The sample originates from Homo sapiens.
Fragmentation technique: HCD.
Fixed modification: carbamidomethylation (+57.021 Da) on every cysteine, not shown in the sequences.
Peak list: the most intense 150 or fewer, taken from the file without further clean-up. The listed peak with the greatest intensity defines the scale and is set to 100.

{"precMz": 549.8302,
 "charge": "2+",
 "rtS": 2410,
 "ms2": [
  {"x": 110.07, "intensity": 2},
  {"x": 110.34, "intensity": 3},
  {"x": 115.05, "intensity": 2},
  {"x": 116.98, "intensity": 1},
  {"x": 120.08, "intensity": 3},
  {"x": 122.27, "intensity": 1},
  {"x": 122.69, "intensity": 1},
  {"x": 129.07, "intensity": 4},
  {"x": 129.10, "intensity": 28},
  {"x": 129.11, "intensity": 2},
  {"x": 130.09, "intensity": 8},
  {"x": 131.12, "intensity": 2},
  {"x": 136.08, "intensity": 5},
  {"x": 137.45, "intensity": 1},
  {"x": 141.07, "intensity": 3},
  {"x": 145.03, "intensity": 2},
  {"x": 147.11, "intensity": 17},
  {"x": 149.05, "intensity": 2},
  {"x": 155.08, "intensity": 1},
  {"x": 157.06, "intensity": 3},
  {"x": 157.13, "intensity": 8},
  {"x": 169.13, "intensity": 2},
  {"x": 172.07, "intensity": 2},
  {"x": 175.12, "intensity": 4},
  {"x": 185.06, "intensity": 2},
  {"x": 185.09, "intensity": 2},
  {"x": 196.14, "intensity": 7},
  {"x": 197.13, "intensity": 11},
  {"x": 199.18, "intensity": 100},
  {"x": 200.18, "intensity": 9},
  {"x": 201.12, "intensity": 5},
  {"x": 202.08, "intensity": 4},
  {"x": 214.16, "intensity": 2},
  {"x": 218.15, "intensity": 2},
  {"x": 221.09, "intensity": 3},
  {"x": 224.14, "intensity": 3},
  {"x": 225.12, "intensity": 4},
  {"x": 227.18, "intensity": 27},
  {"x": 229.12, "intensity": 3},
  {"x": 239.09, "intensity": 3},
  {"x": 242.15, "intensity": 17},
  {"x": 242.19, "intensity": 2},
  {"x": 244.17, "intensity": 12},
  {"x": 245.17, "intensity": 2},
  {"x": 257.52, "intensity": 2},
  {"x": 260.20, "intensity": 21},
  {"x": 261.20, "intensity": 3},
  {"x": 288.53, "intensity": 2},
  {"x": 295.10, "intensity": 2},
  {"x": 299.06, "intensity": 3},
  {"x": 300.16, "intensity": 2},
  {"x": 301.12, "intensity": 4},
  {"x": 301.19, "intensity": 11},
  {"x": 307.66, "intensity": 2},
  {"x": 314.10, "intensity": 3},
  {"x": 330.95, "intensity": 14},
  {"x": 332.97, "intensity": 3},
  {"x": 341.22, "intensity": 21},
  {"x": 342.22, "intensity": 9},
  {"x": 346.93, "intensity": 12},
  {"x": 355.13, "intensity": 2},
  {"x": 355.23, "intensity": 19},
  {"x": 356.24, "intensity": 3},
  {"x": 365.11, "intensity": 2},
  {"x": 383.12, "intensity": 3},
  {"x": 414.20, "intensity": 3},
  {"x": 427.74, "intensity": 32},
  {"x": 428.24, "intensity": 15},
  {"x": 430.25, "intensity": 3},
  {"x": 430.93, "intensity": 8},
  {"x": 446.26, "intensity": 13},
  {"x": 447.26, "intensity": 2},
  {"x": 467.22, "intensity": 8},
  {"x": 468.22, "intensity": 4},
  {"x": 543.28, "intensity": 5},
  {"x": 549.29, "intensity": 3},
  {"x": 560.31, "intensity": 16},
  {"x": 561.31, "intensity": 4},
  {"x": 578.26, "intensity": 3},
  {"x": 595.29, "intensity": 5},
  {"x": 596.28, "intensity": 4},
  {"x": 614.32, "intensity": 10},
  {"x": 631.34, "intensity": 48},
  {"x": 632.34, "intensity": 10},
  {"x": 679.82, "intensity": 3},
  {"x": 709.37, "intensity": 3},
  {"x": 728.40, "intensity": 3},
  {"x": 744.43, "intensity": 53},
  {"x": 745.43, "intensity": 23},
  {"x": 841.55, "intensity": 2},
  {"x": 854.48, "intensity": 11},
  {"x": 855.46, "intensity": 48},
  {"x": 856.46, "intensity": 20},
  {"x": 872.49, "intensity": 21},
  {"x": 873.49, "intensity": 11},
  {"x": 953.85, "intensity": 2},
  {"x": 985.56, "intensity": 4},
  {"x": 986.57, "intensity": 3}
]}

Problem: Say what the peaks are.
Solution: 129.10 -> y(1)-H2O, 130.09 -> y(1)-NH3, 147.11 -> y(1), 172.07 -> internal NG, 199.18 -> a(2), 200.18 -> a(2) iso1, 214.16 -> internal IQ-CO, 227.18 -> b(2), 242.15 -> internal IQ, 242.19 -> y(2)-H2O, 260.20 -> y(2), 261.20 -> y(2) iso1, 300.16 -> internal GEL, 301.12 -> internal NGE, 307.66 -> y(6)-NH3^2, 355.23 -> b(3), 356.24 -> b(3) iso1, 414.20 -> internal NGEL, 427.74 -> y(8)-H2O^2, 428.24 -> y(8)-H2O^2 iso1, 446.26 -> y(4), 543.28 -> y(5)-NH3, 560.31 -> y(5), 561.31 -> y(5) iso1, 614.32 -> y(6)-NH3, 631.34 -> y(6), 632.34 -> y(6) iso1, 744.43 -> y(7), 745.43 -> y(7) iso1, 854.48 -> y(8)-H2O, 855.46 -> y(8)-NH3, 856.46 -> y(8)-NH3 iso1, 872.49 -> y(8), 873.49 -> y(8) iso1

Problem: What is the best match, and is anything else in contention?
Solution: IIQLANGELK (prob. 0.99)

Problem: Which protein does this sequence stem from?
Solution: Ataxin-1 (ATXN1, P54253), residues 579 to 588.